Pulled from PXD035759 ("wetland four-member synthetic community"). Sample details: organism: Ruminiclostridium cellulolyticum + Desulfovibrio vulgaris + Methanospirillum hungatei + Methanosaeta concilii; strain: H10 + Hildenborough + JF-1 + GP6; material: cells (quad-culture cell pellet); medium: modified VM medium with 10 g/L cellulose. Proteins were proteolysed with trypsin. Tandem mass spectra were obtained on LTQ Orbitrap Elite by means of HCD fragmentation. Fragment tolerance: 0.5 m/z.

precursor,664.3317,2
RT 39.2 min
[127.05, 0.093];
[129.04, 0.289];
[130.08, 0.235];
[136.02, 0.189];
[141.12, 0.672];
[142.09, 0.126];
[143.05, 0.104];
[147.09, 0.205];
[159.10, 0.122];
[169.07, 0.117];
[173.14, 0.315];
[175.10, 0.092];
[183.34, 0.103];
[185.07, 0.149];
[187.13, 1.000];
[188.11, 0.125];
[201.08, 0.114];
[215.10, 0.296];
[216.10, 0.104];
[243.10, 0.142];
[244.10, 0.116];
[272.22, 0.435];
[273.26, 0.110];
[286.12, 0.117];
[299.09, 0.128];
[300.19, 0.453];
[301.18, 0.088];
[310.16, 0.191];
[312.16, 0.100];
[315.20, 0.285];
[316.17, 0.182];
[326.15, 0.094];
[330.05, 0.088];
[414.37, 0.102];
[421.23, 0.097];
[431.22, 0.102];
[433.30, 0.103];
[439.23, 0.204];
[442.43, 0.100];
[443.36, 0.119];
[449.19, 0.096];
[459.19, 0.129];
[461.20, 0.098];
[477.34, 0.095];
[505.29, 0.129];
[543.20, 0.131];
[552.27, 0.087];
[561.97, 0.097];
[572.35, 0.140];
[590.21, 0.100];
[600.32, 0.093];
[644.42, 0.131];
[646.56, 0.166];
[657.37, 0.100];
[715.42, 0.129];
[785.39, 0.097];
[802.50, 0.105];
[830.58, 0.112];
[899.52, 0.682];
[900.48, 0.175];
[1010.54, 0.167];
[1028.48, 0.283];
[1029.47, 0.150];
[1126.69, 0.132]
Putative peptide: IWEPSYIEYK, firm
Molecular formula: C65H90N12O18 | Monoisotopic mass: 1326.6496 Da | Error: -0.6 ppm | Matched intensity: 34% | Bonds covered: 8 of 9 | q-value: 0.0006 | From protein: Radical SAM domain protein (Ccel_0961, B8I963) | Neutral mass: 1326.649 Da
Peak labels:
147.09 → y1
310.16 → y2
439.23 → y3
552.27 → y4
715.42 → y5
802.50 → y6
899.52 → y7
1028.48 → y8
300.19 → b2
129.04 → y1-18
421.23 → y3-18
785.39 → y6-17
272.22 → a2
136.02 → imm Y
159.10 → imm W
900.48 → y7 13C
1029.47 → y8 13C